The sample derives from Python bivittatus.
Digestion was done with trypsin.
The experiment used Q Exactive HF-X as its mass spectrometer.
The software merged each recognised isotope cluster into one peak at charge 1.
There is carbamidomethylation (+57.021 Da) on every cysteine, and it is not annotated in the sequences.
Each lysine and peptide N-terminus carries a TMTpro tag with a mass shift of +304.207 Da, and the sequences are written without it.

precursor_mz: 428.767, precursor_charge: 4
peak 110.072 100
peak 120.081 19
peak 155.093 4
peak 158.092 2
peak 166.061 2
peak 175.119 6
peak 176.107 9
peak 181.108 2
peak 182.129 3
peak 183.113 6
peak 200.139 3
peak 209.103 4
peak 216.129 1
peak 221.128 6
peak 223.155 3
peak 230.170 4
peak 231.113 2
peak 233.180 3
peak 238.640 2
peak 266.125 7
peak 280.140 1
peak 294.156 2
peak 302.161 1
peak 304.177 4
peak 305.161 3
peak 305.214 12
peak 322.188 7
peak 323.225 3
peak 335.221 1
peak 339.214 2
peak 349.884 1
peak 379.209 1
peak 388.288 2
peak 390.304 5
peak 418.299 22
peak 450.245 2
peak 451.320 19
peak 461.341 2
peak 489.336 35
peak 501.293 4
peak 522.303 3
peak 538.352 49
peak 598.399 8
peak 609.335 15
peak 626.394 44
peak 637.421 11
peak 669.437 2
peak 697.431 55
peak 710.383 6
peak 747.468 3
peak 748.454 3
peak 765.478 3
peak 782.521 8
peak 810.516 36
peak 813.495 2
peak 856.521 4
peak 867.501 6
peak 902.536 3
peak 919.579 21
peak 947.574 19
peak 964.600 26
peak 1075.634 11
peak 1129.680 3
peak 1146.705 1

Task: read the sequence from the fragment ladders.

Neutral precursor mass: 1711.039 Da, from m/z 428.767 at charge 4+.

Beginning at water plus a proton (19.018), read the y ions from the C-terminus:
y1 451.320: +432.302 = K(+304.21)
y2 538.352: +87.032 = S
y3 637.421: +99.069 = V
y4 765.478: +128.057 = Q
y5 902.536: +137.058 = H
From the last y ion up to MH+: 809.51 = a gap, left open

b ions: N-terminus first, starting mass one proton (1.007):
b1 418.299: +417.292 = L/I with the terminal +304.21
b2 489.336: +71.037 = A
b3 626.394: +137.058 = H
b4 697.431: +71.037 = A
b5 810.516: +113.085 = L/I
b6 947.574: +137.058 = H
b7 1075.634: +128.060 = Q
(MH+ - H2O) less the final b ion: 618.40 = a gap, left open

Match: LAHAIHQVSK, calculated mass 1711.039 Da. These steps cannot tell L from I.

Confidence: 0.99
Fragment ions:
y1: 451.320
y2: 538.352
y3: 637.421
y4: 765.478
y5: 902.536
y6³⁺: 339.214
b1: 418.299
b2: 489.336
b3: 626.394
b4: 697.431
b5: 810.516
b6: 947.574
b7: 1075.634
y4-H2O: 747.468
y4-NH3: 748.454
a1: 390.304
a2: 461.341
a3: 598.399
a4: 669.437
a5: 782.521
a6: 919.579
parent²⁺: 856.521
internal AH-CO: 181.108
internal AH: 209.103
internal HQ: 266.125
internal AHA: 280.140
internal HAI: 322.188
internal IHQ: 379.209
internal AIHQ: 450.245
imm. H: 110.072
intact tag: 305.214